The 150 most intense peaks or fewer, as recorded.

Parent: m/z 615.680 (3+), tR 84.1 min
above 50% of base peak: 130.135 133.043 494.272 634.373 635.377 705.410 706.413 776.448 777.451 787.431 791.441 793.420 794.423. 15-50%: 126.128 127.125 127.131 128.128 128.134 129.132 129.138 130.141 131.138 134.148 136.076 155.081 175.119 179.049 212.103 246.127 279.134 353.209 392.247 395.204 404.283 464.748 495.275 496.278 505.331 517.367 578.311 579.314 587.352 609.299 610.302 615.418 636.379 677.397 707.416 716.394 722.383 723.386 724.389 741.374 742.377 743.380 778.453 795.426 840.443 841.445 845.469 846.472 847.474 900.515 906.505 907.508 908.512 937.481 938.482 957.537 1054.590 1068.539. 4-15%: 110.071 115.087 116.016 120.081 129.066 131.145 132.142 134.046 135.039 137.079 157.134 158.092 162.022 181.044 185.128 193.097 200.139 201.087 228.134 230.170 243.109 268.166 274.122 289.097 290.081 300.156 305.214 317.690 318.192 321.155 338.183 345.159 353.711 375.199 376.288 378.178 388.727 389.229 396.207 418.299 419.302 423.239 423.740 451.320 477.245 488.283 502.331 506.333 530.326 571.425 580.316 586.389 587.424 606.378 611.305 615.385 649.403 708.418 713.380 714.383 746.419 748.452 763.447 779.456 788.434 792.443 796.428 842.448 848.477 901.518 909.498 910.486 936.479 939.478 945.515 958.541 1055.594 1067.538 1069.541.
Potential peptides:
1. [TMTpro]-VLC[Carbamidomethyl]NPGLAEVIAER 0.99
Modified residues: a TMTpro tag on the N-terminus and carbamidomethylation on C3
Calculated mass: 1844.0151 Da
Share of listed intensity explained: 30%
Backbone bonds with an ion: 12 of 13
Source protein: Glycogen phosphorylase, muscle form (Pygm, Q9WUB3)
Order not shown by the fragments: A12-E13
Peak labels: reporter ion 126.128; reporter ion 127.125; reporter ion 127.131; reporter ion 128.128; reporter ion 128.134; reporter ion 129.132; reporter ion 129.138; reporter ion 130.135; reporter ion 130.141; reporter ion 131.138; reporter ion 131.145; reporter ion 132.142; C(cam) immonium 133.043; C(cam) immonium M+1 134.046; reporter ion 134.148; y1-NH3 158.092; y1 175.119; internal-PGL 268.166; internal-AEV 300.156; tag ion 305.214; y3 375.199; a1 376.288; b1 404.283; y4 488.283; b2 517.367; y5 587.352; a3 649.403; b3 677.397; y6 716.394; a4 763.447; y7 787.431; y7 M+1 788.434; b4 791.441; b4 M+1 792.443; y8 900.515; y8 M+1 901.518; b6 945.515; y9 957.537; y9 M+1 958.541; y10 1054.590; y10 M+1 1055.594

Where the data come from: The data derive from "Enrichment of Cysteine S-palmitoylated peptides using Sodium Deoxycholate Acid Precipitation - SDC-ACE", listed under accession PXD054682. The study covers Acyrthosiphon pisum and Mus musculus. Sample conditions: material: tissue membrane protein fraction (pooled TMT mix of six tissues); tmt channels: kidney, heart, brain, liver, brown adipose tissue, white adipose tissue (2 replicates each), tissue mixture; extract: SDC-ACE enriched de-palmitoylated peptides; method: TMTpro labelling, high pH RP fractionation, Orbitrap Exploris 480, HCD; fraction: high pH fraction 05. The protease used was trypsin. Note that fragmentation was by HCD.